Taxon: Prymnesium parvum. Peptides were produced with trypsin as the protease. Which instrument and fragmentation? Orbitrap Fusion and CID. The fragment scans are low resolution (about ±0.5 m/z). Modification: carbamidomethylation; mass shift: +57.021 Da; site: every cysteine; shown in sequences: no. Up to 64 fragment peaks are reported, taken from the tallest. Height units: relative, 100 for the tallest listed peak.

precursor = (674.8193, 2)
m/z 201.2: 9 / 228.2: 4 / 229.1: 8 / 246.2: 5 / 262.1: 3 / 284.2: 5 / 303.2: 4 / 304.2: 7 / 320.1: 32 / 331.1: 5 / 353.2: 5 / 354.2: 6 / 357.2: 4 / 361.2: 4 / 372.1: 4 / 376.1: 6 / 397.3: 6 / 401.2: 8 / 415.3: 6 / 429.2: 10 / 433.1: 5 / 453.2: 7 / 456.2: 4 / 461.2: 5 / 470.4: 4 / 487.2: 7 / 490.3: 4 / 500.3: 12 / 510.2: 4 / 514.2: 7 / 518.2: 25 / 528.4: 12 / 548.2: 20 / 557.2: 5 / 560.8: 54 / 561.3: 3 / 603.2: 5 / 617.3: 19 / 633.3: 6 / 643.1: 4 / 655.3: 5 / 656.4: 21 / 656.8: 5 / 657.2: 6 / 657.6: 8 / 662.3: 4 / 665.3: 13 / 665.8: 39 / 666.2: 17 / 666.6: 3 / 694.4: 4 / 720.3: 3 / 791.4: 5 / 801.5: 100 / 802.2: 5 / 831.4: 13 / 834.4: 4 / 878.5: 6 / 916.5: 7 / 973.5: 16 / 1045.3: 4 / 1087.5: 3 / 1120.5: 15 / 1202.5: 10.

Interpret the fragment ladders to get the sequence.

The precursor at m/z 674.8193, charge 2+, has a neutral mass of 1347.624 Da.

y series | from C-terminus | start H2O + H+ (19.018):
y2 262.1: +243.1 = tentatively D + K/Q, or E + N, or G + W, or R + S, order unknown
y4 518.2: +256.1 = perhaps K/Q + K/Q
y5 633.3: +115.1 = D
y7 801.5: +168.2 = tentatively A + P, order unknown
y8 916.5: +115.0 = D
y9 973.5: +57.0 = G
y10 1120.5: +147.0 = F
Subtract the last y ion from the whole peptide (MH+): 228.1 = tentatively D + L/I, or E + V, or M + P, or N + N, order unknown

b ladder as read from the N-terminus, with a proton (1.007) as the base:
b2 229.1: +228.1 = tentatively D + L/I, or E + V, or M + P, or N + N, order unknown
b3 376.1: +147.0 = F
b4 433.1: +57.0 = G
b5 548.2: +115.1 = D
b(n) 831.4: +283.2 = tentatively P + W, order unknown
b(n) 1087.5: +256.1 = perhaps K/Q + K/Q
b(n) 1202.5: +115.0 = D
MH+ - H2O - last b ion: 128.1 = K/Q

Sequence with mass gaps: <gap 228.1>FGD<gap 168.2>D<gap 256.1>D(K/Q).

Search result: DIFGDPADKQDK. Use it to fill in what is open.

228.1: DI, 228.111 by calculation
168.2: PA, 168.090 by calculation
256.1: KQ, 256.154 by calculation
Total: 1347.631 Da calculated, 1347.624 Da from the precursor.

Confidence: 99%
Annotated peaks:
801.5  y7
560.8  y10(2+)
665.8  precursor-H2O(2+)
518.2  y4
548.2  b5
617.3  y11(2+) or a6
973.5  y9
1120.5  y10
831.4  b8
500.3  y4-H2O
1202.5  b11
201.2  a2
401.2  y7(2+)
229.1  b2
487.2  y9(2+)
916.5  y8
376.1  b3
633.3  y5
415.3  b4-H2O
433.1  b4
1087.5  b10
262.1  y2